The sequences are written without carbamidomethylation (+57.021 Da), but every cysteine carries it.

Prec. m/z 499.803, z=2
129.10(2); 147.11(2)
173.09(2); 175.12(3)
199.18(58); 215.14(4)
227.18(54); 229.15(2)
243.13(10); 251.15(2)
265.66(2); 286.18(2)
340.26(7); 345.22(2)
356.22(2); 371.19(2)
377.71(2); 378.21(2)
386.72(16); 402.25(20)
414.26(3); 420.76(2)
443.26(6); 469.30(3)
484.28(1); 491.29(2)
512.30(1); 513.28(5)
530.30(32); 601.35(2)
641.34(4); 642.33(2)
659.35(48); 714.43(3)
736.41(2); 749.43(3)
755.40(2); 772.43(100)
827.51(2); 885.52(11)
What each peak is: 175.12 = y1 | 345.22 = y3 | 402.25 = y4 | 530.30 = y5 | 265.66 = y5²⁺ | 659.35 = y6 | 772.43 = y7 | 386.72 = y7²⁺ | 885.52 = y8 | 443.26 = y8²⁺ | 227.18 = b2 | 340.26 = b3 | 469.30 = b4 | 513.28 = y5-NH3 | 641.34 = y6-H2O | 642.33 = y6-NH3 | 377.71 = y7-H2O²⁺ | 378.21 = y7-NH3²⁺ | 199.18 = a2 | 491.29 = p-NH3²⁺ | 215.14 = internal-LE-CO | 243.13 = internal-LE | 356.22 = internal-LLE | 371.19 = internal-LEQ | 484.28 = internal-LLEQ
Match: LLLEQGGLR, probability 99%
Modifications: none
Chemical formula: C44H79N13O13
Matched intensity: 93%
Bond coverage: 7 of 8
Neutral mass: 997.591 Da
Residues whose order the peaks leave open: G7-L8

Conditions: Sample details: run type: standard. Fragmentation technique: HCD. Material: synthetic peptides.